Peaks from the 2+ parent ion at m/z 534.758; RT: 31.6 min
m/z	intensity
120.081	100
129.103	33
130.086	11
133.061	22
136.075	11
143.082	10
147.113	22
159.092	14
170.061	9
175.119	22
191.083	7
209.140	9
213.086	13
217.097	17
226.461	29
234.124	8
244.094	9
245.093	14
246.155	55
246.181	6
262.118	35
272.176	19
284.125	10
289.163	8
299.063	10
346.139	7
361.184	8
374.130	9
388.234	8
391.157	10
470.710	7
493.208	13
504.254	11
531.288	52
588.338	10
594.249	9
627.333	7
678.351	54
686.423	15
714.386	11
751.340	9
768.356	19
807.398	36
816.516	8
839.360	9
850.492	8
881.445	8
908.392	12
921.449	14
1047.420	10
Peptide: FNEFGLDAR 99%
Calculated monoisotopic mass: 1067.5036 Da
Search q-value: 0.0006
Marked peaks: immonium F 120.08, y2 246.16, y6 678.35, y5 531.29, y7 807.40, b2 262.12, y1 175.12, b2-NH3 245.09, y8 921.45, b3 391.16, b3-NH3 374.13, internal NE 244.09, a2 234.12, y3 361.18

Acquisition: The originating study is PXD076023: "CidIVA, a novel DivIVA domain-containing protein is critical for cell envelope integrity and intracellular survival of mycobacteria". FLAG immunoprecipitation from cell lysates; reduction with TCEP, alkylation with iodoacetamide, trypsin digestion 16 h at 37 °C, C18 cleanup; LC-MS/MS on Orbitrap, Proteome Discoverer results. Conditions of this sample: organism: Mycobacterium smegmatis; material: cell lysate immunoprecipitate; treatment: anti-FLAG pull-down; time: 12 h growth. Peptides were produced with trypsin as the protease. Run on orbitrap, fragmented with HCD.